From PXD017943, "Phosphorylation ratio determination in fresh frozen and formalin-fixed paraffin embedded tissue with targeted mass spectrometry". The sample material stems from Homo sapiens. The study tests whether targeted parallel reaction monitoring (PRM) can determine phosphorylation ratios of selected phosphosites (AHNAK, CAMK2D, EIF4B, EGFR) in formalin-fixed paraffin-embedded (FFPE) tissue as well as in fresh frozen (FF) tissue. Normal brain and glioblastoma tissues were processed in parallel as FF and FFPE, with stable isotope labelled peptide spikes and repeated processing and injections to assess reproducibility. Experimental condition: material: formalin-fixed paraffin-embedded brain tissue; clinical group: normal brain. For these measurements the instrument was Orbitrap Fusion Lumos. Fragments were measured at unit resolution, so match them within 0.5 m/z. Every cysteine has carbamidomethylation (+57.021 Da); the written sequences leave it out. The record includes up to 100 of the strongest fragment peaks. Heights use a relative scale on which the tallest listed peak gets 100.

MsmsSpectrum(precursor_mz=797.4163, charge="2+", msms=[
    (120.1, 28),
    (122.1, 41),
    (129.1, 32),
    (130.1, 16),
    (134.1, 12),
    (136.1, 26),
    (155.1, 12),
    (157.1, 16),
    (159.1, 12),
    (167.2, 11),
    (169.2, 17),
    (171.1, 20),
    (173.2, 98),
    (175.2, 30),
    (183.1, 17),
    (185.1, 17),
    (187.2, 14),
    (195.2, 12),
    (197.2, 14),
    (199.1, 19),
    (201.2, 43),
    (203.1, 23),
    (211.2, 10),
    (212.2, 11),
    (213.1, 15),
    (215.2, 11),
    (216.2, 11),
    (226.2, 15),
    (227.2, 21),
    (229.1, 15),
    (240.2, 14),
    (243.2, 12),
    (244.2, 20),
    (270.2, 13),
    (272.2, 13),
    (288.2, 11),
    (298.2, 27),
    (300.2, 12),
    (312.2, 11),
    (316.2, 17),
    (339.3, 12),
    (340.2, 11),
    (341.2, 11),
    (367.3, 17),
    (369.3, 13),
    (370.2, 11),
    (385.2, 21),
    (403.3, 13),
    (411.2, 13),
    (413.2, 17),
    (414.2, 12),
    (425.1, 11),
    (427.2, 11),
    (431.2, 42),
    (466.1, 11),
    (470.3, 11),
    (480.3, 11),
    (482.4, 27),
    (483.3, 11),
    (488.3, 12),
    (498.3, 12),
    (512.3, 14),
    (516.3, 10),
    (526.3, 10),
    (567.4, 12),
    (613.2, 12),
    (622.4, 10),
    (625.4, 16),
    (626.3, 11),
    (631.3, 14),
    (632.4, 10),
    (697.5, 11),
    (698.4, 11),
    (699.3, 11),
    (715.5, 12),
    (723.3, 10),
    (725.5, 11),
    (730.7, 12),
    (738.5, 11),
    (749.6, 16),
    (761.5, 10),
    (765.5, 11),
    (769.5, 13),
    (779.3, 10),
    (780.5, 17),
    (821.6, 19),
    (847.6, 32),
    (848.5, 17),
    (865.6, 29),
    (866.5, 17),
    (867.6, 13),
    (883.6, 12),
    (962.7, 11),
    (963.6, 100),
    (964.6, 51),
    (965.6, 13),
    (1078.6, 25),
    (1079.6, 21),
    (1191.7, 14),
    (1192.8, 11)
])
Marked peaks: 129.1 y1-H2O, 227.2 b2, 512.3 b4, 698.4 b6, 847.6 b7-H2O, 848.5 b7-H2O isotope, 865.6 b7
Match: LLERADS(ph)VDGLVVK - 98%
Chemical formula: C66H117N18O25P; Intensity explained: 9%; Order not fixed by the main ion series: E3-R4, A5-D6, V8-K14